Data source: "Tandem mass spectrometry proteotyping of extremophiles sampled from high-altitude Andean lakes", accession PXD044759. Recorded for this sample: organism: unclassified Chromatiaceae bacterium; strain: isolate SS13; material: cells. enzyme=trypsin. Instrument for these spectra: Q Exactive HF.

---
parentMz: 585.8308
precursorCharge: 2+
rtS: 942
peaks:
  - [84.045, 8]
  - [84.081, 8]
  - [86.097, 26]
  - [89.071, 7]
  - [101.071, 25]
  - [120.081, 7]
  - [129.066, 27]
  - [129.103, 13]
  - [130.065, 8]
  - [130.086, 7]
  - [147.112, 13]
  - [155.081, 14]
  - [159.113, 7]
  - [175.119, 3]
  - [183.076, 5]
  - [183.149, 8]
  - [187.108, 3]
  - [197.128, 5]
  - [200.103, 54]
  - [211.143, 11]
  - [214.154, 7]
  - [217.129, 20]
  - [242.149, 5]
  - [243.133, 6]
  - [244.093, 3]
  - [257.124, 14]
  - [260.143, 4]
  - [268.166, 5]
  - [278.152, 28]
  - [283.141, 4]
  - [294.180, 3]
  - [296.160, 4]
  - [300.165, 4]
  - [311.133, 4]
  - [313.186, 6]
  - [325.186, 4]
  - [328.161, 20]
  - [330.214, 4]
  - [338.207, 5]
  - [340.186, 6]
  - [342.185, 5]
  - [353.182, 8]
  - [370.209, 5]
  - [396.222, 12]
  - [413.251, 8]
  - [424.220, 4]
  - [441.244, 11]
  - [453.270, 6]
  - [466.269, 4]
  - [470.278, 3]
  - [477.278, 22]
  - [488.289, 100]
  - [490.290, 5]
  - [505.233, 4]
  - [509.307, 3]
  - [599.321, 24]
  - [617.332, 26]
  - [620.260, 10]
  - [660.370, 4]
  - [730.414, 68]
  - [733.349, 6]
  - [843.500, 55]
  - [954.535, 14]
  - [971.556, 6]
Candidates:
1) AGAQLLEPIMK, probability 0.65
2) AGAQLIEPIMK, probability 0.30
The I/L forms fit the peaks equally well.
Neutral mass: 1169.647 Da
Explained peaks for the leading candidate: 84.05: imm. E-H2O, 84.08: imm. K-NH3, 86.10: imm. L/I, 101.07: a2, 129.07: b2, 129.10: y1-H2O, 130.09: y1-NH3, 147.11: y1, 183.15: PI-CO internal, 200.10: b3, 211.14: PI internal, 214.15: QL-CO internal, 242.15: QL internal, 243.13: LE internal, 257.12: GAQ internal, 260.14: y2-H2O, 278.15: y2, 300.17: y5-H2O²⁺, 311.13: b4-NH3, 313.19: AQL internal, 328.16: b4, 340.19: LEP internal, 342.19: PIM internal, 370.21: GAQL internal, 413.25: y7-H2O²⁺, 424.22: b5-NH3, 441.24: b5, 453.27: LLEP internal, 470.28: y4-H2O, 477.28: y8-H2O²⁺, 488.29: y4, 599.32: y5-H2O, 617.33: y5, 730.41: y6, 843.50: y7, 954.54: y8-NH3, 971.56: y8